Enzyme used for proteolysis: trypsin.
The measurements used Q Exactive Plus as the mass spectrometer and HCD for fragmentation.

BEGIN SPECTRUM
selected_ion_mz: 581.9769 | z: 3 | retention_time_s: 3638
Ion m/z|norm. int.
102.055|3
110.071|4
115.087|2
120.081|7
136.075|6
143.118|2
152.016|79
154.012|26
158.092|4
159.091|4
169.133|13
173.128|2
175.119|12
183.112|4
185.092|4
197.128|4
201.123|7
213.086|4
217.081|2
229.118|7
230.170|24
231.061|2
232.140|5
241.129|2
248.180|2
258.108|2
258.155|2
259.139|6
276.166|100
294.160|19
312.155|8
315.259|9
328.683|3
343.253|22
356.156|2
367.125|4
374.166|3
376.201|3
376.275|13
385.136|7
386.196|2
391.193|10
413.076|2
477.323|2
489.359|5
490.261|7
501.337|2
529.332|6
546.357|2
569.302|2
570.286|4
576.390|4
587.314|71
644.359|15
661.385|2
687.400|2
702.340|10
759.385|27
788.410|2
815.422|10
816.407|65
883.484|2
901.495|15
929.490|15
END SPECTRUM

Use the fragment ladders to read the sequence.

Neutral mass 1742.909 Da (precursor m/z 581.9769, 3+).

y-ion series, C-terminus onward, starting at 19.018 (water plus a proton):
y1 175.119: +156.101 = R
y2 276.166: +101.047 = T
y3 391.193: +115.027 = D
y4 490.261: +99.068 = V
y5 587.314: +97.053 = P
y6 702.340: +115.026 = D
y7 815.422: +113.082 = L/I
End of the y ladder to MH+: 928.49 = a gap, not read here

The b ions, taken from the N-terminus, build up from a proton (1.007):
b1 343.253: +342.246 = L/I with the terminal +229.16
b2 529.332: +186.079 = W
b3 644.359: +115.027 = D
b4 759.385: +115.026 = D
b5 816.407: +57.022 = G
b6 929.490: +113.083 = L/I

It matches [TMT6plex]-LWDDGIIDPVDTR, which is 1742.904 Da by calculation. Telling L from I takes more than these masses.

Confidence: highly likely, 90%
Peak labels:
- y1-NH3+, 158.092
- imm. W, 159.091
- internal PV-CO, 169.133
- y1+, 175.119
- internal DP-CO, 185.092
- internal PV, 197.128
- internal ID-CO, 201.123
- internal DP, 213.086
- internal DT, 217.081
- internal ID, 229.118
- intact tag, 230.170
- internal DD, 231.061
- y2-H2O+, 258.155
- y2-NH3+, 259.139
- y2+, 276.166
- y5++, 294.160
- internal DPV, 312.155
- a1+, 315.259
- b1+, 343.253
- y3-NH3+, 374.166
- y3+, 391.193
- y4+, 490.261
- a2+, 501.337
- b2+, 529.332
- y5-H2O+, 569.302
- y5-NH3+, 570.286
- y5+, 587.314
- b3+, 644.359
- y6+, 702.340
- b4+, 759.385
- a5+, 788.410
- y7+, 815.422
- b5+, 816.407
- a6+, 901.495
- b6+, 929.490